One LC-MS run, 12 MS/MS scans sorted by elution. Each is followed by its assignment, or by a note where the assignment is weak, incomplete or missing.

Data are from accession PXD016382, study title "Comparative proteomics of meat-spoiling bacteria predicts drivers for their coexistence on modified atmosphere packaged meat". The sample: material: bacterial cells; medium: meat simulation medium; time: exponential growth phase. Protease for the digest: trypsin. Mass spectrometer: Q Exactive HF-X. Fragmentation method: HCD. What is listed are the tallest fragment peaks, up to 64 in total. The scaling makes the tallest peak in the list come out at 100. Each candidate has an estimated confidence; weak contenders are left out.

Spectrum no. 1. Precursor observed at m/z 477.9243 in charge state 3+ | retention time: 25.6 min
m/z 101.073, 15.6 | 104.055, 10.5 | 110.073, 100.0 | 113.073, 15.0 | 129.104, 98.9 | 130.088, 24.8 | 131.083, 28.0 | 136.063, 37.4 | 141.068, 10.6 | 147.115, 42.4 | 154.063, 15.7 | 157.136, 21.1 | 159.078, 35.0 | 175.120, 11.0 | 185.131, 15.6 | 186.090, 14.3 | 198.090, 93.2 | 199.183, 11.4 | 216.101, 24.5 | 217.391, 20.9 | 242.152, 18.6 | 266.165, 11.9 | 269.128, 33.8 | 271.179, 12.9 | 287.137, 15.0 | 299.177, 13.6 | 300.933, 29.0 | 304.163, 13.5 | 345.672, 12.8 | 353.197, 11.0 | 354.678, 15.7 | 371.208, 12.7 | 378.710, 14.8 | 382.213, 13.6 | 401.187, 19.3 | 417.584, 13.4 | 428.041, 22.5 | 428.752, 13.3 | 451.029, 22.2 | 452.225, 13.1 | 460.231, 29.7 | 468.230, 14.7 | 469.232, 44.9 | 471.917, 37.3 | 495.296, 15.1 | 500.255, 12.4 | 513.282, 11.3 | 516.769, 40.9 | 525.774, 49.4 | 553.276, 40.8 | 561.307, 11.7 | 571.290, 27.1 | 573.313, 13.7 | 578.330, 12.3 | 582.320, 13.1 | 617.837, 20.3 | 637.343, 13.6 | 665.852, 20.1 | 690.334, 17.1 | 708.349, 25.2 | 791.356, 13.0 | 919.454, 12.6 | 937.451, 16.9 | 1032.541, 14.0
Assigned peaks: none
Peptide call: unidentified

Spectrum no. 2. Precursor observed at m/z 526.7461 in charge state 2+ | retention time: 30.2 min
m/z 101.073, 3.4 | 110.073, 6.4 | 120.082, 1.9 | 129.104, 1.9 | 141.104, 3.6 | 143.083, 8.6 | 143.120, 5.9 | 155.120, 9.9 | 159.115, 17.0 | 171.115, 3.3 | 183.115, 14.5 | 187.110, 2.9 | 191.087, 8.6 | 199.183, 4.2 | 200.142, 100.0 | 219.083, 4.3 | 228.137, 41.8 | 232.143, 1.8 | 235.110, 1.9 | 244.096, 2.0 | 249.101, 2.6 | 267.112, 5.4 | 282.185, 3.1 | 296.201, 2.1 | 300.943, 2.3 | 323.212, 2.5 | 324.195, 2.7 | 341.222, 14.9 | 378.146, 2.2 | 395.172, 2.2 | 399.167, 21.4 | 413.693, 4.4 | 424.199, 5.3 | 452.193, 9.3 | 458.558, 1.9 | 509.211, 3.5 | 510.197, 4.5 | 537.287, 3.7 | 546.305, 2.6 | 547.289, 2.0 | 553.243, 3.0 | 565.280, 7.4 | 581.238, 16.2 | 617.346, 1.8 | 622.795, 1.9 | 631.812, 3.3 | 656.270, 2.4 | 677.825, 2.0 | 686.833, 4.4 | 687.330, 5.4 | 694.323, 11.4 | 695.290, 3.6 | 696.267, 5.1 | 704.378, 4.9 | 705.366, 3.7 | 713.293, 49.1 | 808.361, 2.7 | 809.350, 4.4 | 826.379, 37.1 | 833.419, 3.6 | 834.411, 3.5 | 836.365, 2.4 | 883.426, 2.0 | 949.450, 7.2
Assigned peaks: none
Peptide call: no confident match

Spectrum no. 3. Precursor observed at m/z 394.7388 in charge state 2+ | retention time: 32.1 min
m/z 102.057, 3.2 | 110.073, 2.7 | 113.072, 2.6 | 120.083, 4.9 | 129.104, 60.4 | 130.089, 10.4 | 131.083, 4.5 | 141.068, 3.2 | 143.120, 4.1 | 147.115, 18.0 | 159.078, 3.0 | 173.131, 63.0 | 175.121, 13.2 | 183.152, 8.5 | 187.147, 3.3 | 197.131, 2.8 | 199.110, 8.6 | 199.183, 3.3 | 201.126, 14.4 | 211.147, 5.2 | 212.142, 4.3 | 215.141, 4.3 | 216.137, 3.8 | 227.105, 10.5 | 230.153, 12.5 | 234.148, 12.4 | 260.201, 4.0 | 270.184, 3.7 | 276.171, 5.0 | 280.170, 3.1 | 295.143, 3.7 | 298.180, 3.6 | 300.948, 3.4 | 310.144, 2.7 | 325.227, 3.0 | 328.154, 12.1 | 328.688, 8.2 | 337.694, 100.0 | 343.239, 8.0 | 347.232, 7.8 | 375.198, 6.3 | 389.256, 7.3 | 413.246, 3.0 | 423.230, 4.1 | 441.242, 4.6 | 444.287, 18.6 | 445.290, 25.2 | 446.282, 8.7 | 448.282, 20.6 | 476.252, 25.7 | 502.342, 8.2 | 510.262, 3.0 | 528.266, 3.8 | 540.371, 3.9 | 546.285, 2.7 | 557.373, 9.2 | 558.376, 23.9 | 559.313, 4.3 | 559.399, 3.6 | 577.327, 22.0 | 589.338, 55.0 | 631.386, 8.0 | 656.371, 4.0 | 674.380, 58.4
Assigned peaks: 147.115 -> y1 +K; 234.148 -> y2 +S; 347.232 -> y3 +L; 448.282 -> y4 +T; 577.327 -> y5 +E; 674.380 -> y6 +P; 337.694 -> y6++; 211.147 -> b2 +LP; 441.242 -> b4 +ET; 129.104 -> y1-H2O; 130.089 -> y1-NH3; 216.137 -> y2-H2O; 559.313 -> y5-H2O; 656.371 -> y6-H2O; 328.688 -> y6-H2O++; 423.230 -> b4-H2O; 183.152 -> a2; 413.246 -> a4; 310.144 -> PET-H2O internal; 328.154 -> PET internal; 102.057 -> Imm-E
Peptide call: LPETLSK via the M+1 peak
Est. probability: 0.99
Matched intensity: 47%; Cleavages seen: 6 of 6

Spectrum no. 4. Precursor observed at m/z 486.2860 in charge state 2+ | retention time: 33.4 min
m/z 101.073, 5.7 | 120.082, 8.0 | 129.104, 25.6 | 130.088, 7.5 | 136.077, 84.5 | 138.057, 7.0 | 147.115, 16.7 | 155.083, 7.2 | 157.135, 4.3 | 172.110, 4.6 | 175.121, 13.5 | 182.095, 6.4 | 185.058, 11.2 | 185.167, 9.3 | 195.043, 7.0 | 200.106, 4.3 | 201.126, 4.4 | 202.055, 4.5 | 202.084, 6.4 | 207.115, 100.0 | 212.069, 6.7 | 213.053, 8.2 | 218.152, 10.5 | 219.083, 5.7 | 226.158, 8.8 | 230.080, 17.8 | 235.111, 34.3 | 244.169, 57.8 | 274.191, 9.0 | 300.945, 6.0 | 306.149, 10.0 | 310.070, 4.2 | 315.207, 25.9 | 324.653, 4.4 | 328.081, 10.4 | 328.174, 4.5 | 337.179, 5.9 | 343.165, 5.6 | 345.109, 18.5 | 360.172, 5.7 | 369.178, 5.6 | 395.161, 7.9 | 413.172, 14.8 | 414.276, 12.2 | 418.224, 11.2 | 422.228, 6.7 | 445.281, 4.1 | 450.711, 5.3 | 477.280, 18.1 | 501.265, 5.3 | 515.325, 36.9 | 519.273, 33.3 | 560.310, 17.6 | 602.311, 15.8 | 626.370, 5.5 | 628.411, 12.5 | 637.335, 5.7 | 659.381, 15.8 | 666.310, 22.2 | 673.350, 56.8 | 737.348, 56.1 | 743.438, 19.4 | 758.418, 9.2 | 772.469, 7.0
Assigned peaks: 147.115 -> y1 +K; 218.152 -> y2 +A; 445.281 -> y4 +QV; 560.310 -> y5 +N[Deamidated]; 659.381 -> y6 +V; 772.469 -> y7 +I; 200.106 -> b2 +QA; 129.104 -> y1-H2O; 130.088 -> y1-NH3; 201.126 -> y2-NH3; 182.095 -> b2-H2O; 637.335 -> b6-H2O; 101.073 -> a1; 172.110 -> a2; 477.280 -> parent-H2O++
Peptide call: QAIVN[Deamidated]QVAK
Est. probability: 0.85
Matched intensity: 15%; Cleavages seen: 6 of 8

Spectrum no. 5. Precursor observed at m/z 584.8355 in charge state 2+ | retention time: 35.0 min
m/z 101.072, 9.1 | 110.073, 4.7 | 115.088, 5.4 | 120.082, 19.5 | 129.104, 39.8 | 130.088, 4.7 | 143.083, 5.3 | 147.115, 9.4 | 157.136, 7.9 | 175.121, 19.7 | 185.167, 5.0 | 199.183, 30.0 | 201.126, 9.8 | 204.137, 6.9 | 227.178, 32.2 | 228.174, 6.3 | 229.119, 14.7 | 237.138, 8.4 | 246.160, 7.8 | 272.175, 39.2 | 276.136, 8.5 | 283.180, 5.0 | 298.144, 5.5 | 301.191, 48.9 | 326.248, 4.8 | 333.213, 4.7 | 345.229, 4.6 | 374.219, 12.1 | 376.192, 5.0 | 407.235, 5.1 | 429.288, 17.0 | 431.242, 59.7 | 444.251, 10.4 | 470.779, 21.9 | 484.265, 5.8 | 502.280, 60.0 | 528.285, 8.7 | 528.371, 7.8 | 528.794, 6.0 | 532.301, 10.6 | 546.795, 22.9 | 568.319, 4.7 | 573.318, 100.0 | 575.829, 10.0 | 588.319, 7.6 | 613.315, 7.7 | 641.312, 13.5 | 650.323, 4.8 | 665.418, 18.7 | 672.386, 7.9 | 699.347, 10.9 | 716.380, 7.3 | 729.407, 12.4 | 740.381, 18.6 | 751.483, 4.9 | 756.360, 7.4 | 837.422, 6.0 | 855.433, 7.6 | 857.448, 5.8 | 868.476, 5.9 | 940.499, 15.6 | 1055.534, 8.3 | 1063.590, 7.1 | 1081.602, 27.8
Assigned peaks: 147.115 -> y1 +K; 204.137 -> y2 +G; 301.191 -> y3 +P; 429.288 -> y4 +K; 665.418 -> y6 +HV; 333.213 -> y6++; 470.779 -> y8++ +FQ; 229.119 -> b2 +LD; 376.192 -> b3 +F; 641.312 -> b5 +QH; 740.381 -> b6 +V; 868.476 -> b7 +K; 129.104 -> y1-H2O; 130.088 -> y1-NH3; 283.180 -> y3-H2O; 201.126 -> a2; 613.315 -> a5; 575.829 -> parent-H2O++; 101.072 -> Imm-Q; 110.073 -> Imm-H; 120.082 -> Imm-F
Peptide call: LDFQHVKPGK
Est. probability: 0.99
Matched intensity: 31%; Cleavages seen: 8 of 9

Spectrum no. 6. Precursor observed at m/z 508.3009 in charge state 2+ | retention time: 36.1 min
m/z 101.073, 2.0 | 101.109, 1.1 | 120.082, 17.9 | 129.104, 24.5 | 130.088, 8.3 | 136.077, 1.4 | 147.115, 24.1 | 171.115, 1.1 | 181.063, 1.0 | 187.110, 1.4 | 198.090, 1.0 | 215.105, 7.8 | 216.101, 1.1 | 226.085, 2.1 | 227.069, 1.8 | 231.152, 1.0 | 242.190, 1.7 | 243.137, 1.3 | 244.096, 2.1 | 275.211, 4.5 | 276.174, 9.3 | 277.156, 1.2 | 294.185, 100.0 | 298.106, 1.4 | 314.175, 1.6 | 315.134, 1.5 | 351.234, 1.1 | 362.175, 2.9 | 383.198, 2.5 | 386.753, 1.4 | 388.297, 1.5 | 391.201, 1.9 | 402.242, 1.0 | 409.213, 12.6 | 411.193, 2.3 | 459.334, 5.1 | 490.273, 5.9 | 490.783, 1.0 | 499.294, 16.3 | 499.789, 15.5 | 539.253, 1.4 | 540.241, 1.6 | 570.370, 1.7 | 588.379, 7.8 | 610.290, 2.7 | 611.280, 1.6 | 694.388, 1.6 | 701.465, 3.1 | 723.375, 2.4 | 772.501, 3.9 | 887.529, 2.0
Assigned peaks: 147.115 -> y1 +K; 275.211 -> y2 +K; 388.297 -> y3 +L; 459.334 -> y4 +A; 588.379 -> y5 +E; 701.465 -> y6 +L; 351.234 -> y6++; 772.501 -> y7 +A; 386.753 -> y7++; 887.529 -> y8 +D; 244.096 -> b2 +QD; 315.134 -> b3 +A; 129.104 -> y1-H2O; 130.088 -> y1-NH3; 570.370 -> y5-H2O; 226.085 -> b2-H2O; 227.069 -> b2-NH3; 298.106 -> b3-NH3; 411.193 -> b4-NH3; 539.253 -> b5-H2O; 540.241 -> b5-NH3; 610.290 -> b6-H2O; 611.280 -> b6-NH3; 723.375 -> b7-H2O; 101.073 -> a1; 216.101 -> a2; 499.294 -> parent-H2O++; 499.789 -> parent-NH3++; 314.175 -> ALE internal; 101.109 -> Imm-K
Peptide call: QDALEALKK
Est. probability: 0.99
Matched intensity: 46%; Cleavages seen: 8 of 8

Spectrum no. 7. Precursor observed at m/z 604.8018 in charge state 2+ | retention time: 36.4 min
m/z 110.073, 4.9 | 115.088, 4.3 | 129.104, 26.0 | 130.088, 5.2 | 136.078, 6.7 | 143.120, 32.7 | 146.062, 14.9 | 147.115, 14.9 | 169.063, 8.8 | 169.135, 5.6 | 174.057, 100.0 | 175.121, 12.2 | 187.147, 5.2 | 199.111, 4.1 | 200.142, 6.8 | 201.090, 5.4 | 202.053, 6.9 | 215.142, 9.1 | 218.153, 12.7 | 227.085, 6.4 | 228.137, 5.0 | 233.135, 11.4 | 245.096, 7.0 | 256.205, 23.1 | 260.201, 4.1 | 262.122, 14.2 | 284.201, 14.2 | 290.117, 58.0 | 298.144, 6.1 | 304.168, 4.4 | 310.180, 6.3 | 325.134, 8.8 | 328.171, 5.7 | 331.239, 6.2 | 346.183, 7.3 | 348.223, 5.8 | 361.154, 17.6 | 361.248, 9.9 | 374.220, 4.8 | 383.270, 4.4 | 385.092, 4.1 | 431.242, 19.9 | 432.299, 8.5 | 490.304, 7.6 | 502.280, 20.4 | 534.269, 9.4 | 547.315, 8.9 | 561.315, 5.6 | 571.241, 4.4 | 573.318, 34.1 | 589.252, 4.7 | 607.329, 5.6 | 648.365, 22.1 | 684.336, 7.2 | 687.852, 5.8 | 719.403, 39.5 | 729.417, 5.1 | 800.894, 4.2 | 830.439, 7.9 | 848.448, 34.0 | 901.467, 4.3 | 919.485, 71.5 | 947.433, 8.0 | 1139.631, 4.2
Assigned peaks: 147.115 -> y1 +K; 218.153 -> y2 +A; 331.239 -> y3 +I; 547.315 -> y5 +DT; 648.365 -> y6 +T; 719.403 -> y7 +A; 848.448 -> y8 +E; 919.485 -> y9 +A; 290.117 -> b2 +AW[Dioxidation]; 361.154 -> b3 +A; 129.104 -> y1-H2O; 130.088 -> y1-NH3; 200.142 -> y2-H2O; 830.439 -> y8-H2O; 901.467 -> y9-H2O; 262.122 -> a2
Peptide call: AW[Dioxidation]AEATDTIAK
Est. probability: 0.90
Matched intensity: 40%; Cleavages seen: 8 of 10

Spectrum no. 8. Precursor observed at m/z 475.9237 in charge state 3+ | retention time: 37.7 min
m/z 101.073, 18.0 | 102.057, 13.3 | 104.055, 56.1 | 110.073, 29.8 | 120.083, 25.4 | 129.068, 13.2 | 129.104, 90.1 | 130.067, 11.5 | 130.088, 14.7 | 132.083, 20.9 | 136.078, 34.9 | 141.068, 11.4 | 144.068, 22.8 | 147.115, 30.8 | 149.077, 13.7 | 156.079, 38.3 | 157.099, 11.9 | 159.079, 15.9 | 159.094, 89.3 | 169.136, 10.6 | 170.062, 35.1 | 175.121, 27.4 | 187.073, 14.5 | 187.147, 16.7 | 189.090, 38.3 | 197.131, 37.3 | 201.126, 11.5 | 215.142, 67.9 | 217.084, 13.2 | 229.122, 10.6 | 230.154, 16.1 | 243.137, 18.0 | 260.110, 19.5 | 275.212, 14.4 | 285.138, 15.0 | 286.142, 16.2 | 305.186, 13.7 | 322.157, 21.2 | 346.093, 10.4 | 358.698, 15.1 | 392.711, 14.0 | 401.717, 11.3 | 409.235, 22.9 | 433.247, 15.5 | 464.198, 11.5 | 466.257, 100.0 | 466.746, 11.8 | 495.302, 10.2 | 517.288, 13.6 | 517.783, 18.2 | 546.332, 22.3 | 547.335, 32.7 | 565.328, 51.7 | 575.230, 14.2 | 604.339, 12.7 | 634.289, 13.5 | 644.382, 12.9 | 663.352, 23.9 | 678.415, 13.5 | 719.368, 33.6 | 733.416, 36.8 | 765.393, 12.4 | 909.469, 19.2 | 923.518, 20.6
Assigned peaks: 175.121 -> y1 +R; 409.235 -> y3 +PH; 466.257 -> y4 +G; 565.328 -> y5 +V; 678.415 -> y6 +L; 923.518 -> y9 +GST; 243.137 -> b2 +EI; 517.288 -> y10-H2O++; 517.783 -> y10-NH3++; 102.057 -> a1; 215.142 -> a2; 101.073 -> Imm-Q; 104.055 -> Imm-M; 110.073 -> Imm-H
Peptide call: EIMQGSTLVGPHR via the M+1 peak
Est. probability: 0.99
Matched intensity: 30%; Cleavages seen: 7 of 12

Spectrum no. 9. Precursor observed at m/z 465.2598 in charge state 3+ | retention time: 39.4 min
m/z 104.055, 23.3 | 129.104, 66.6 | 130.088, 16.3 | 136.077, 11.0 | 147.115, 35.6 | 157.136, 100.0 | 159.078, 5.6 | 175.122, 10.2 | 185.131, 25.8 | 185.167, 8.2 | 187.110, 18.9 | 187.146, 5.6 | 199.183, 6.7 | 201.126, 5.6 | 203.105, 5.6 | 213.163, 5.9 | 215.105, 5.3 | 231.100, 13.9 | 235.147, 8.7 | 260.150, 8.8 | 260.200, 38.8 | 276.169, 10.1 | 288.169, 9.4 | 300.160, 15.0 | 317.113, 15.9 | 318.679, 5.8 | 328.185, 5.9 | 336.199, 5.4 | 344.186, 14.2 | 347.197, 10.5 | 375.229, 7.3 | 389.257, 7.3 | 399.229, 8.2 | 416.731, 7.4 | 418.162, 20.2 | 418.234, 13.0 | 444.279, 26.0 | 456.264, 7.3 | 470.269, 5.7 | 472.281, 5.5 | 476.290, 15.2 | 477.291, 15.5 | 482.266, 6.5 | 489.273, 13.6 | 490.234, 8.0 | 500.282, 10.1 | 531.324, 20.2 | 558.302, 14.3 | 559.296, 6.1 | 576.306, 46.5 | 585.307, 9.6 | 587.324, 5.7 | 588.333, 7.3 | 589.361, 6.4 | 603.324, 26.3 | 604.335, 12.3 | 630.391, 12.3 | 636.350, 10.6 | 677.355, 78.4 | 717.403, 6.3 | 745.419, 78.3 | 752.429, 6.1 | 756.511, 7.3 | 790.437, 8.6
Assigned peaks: 147.115 -> y1 +K; 260.200 -> y2 +I; 375.229 -> y3 +D; 489.273 -> y4 +N; 576.306 -> y5 +S; 677.355 -> y6 +T; 790.437 -> y7 +L; 603.324 -> b5; 129.104 -> y1-H2O; 130.088 -> y1-NH3; 317.113 -> SND internal; 344.186 -> TEL internal; 418.162 -> TSND internal; 472.281 -> KTEL internal; 104.055 -> Imm-M
Peptide call: MKTELLTSNDIK via the M+1 peak
Est. probability: 0.99
Matched intensity: 39%; Cleavages seen: 7 of 11

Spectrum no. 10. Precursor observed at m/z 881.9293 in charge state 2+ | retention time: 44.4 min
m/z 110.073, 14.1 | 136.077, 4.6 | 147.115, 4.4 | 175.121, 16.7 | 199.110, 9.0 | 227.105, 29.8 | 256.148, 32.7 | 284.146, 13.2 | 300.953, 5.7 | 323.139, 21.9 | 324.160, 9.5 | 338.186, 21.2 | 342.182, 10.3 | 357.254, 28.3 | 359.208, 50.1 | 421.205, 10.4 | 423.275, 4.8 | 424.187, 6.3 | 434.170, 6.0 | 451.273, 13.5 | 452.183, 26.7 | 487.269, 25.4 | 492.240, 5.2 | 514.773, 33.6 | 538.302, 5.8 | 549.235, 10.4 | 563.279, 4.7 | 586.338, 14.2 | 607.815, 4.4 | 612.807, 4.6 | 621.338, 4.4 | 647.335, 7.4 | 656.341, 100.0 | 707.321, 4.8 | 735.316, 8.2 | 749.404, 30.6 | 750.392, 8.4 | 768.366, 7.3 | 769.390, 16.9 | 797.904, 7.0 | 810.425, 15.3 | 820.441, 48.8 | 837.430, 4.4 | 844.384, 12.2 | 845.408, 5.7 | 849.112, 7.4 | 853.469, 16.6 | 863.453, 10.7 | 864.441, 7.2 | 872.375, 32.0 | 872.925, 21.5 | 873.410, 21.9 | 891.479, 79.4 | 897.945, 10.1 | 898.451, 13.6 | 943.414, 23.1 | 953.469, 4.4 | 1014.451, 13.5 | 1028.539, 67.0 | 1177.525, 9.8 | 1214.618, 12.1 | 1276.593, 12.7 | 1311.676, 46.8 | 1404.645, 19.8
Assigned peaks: 175.121 -> y1 +R; 359.208 -> y3 +PS; 487.269 -> y4 +Q; 586.338 -> y5 +V; 749.404 -> y6 +Y; 820.441 -> y7 +A; 891.479 -> y8 +A; 1028.539 -> y9 +H; 514.773 -> y9++; 1214.618 -> y10 +W; 607.815 -> y10++; 1311.676 -> y11 +P; 656.341 -> y11++; 769.390 -> y13++ +PE; 797.904 -> y14++ +G; 323.139 -> b4; 452.183 -> b5 +E; 549.235 -> b6 +P; 735.316 -> b7 +W; 872.375 -> b8 +H; 943.414 -> b9 +A; 1014.451 -> b10 +A; 1177.525 -> b11 +Y; 1276.593 -> b12 +V; 1404.645 -> b13 +Q; 342.182 -> y3-NH3; 647.335 -> y11-H2O++; 434.170 -> b5-H2O; 424.187 -> a5; 707.321 -> a7; 844.384 -> a8; 872.925 -> parent-H2O++; 873.410 -> parent-NH3++; 199.110 -> PE-CO internal; 227.105 -> PE internal; 324.160 -> PEP internal; 421.205 -> PWH internal; 492.240 -> PWHA internal; 563.279 -> PWHAA internal; 110.073 -> Imm-H; 136.077 -> Imm-Y
Peptide call: AN[Ammonia-loss]GPEPWHAAYVQPSR
Est. probability: 0.75

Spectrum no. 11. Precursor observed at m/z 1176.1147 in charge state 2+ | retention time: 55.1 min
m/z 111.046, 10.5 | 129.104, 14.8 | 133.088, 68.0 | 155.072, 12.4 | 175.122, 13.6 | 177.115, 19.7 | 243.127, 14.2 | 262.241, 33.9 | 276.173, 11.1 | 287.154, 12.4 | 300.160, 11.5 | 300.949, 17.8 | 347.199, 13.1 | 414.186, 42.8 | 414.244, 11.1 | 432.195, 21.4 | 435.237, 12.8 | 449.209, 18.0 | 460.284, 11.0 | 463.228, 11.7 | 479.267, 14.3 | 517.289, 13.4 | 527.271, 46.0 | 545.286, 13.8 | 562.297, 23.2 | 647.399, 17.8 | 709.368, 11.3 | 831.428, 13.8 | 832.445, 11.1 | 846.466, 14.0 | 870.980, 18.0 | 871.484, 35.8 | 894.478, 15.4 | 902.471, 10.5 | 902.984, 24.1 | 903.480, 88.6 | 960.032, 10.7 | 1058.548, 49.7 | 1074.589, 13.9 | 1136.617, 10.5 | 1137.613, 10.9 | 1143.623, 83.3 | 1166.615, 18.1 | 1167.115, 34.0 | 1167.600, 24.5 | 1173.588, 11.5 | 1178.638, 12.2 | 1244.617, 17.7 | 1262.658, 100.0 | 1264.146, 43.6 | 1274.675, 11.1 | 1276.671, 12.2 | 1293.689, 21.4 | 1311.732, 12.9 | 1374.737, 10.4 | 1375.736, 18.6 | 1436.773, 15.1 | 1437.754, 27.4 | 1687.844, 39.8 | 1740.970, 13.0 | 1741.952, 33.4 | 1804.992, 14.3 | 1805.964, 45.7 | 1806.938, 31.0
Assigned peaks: 347.199 -> y3 +AEK; 460.284 -> y4 +I; 846.466 -> y8; 1058.548 -> y10 +PD; 1173.588 -> y11 +D; 1244.617 -> y12 +A; 479.267 -> b4; 1178.638 -> b11; 1293.689 -> b12 +D; 129.104 -> y1-H2O; 562.297 -> b5-H2O; 1276.671 -> b12-NH3; 1167.115 -> parent-H2O++; 1167.600 -> parent-NH3++
Peptide call: LLN[Deamidated]HTLAETLADPDSGEIIAEK
Est. probability: 0.85
Matched intensity: 18%; Cleavages seen: 7 of 21

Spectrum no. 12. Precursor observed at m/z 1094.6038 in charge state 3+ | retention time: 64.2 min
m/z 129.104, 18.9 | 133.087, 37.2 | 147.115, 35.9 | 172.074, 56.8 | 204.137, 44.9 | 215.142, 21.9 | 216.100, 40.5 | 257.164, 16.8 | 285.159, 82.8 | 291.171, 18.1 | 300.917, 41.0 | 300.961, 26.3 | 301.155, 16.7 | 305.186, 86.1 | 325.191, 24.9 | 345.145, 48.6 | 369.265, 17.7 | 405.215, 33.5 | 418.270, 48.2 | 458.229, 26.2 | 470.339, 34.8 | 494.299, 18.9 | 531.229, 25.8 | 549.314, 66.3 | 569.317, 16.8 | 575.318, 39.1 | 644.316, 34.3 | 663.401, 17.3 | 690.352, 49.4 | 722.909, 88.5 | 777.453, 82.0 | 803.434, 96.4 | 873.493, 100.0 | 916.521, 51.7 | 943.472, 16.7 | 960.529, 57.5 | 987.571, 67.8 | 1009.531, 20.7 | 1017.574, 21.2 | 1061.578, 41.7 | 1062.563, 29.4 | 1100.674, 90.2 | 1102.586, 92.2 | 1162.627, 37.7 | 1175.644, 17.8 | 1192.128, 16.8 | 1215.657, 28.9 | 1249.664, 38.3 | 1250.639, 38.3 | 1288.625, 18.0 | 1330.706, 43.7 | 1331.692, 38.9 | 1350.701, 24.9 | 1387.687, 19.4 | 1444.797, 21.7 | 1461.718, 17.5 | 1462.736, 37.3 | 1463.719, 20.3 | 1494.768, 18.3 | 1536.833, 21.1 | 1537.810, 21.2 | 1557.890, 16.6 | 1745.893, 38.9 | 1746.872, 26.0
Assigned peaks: 147.115 -> y1 +K; 204.137 -> y2 +G; 305.186 -> y3 +T; 418.270 -> y4 +I; 549.314 -> y5 +M; 873.493 -> y8 +PNI; 960.529 -> y9 +S; 1061.578 -> y10 +T; 1162.627 -> y11 +T; 1249.664 -> y12 +S; 1350.701 -> y13 +T; 1494.768 -> y15 +GS; 369.265 -> b3 +RLV; 663.401 -> b5 +FF; 777.453 -> b6 +N; 987.571 -> b8 +PL; 494.299 -> b8++; 1100.674 -> b9 +I; 1444.797 -> b12 +TNE; 722.909 -> b12++; 1557.890 -> b13 +I; 129.104 -> y1-H2O; 215.142 -> IT internal; 216.100 -> TN internal; 325.191 -> NPL internal; 345.145 -> TNE internal; 458.229 -> ITNE internal; 569.317 -> PNIMI internal
Peptide call: RLVFFNPLITNEILDGSTSTTSPNIMITGK via the M+2 peak
Est. probability: 0.99
Matched intensity: 49%; Cleavages seen: 19 of 29; Protein's organism: Leuconostoc gasicomitatum